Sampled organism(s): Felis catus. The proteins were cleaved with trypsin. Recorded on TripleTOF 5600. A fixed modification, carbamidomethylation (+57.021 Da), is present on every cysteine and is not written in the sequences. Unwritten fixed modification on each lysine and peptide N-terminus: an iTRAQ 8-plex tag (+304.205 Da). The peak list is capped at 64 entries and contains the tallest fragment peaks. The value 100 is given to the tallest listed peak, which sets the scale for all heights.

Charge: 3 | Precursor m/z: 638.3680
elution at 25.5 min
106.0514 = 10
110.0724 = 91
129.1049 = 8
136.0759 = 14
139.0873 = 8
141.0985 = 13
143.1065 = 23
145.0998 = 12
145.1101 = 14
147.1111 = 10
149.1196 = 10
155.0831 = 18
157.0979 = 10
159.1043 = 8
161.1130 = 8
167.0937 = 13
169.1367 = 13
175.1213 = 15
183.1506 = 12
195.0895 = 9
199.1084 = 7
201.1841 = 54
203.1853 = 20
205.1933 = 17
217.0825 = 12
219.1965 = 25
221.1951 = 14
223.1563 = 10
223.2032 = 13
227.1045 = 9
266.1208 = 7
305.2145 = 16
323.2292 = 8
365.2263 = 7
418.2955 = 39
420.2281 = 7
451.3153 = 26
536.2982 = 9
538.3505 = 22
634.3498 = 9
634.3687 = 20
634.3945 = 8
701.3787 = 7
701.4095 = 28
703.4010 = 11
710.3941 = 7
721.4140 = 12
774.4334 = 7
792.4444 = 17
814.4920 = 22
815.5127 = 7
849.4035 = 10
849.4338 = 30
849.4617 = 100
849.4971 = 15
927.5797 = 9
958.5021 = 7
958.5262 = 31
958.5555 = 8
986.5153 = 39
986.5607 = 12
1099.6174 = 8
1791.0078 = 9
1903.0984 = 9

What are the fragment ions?
m/z 110.0724: imm(H)
m/z 136.0759: imm(Y)
m/z 217.0825: int(TD)
m/z 305.2145: tag ion
m/z 418.2955: b(1)
m/z 451.3153: y(1)
m/z 538.3505: y(2)
m/z 634.3687: b(3)
m/z 701.4095: y(3)
m/z 703.4010: b(4)-H2O
m/z 721.4140: b(4)
m/z 774.4334: b(5)-H2O
m/z 792.4444: b(5)
m/z 814.4920: y(4)
m/z 849.4617: b(6)
m/z 927.5797: y(5)
m/z 958.5262: a(7)
m/z 986.5153: b(7)
m/z 1099.6174: b(8)

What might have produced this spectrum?
ITDSAGHILYSK
Estimated confidence: high, 99%
Runners-up: none

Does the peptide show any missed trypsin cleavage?
The peptide contains none.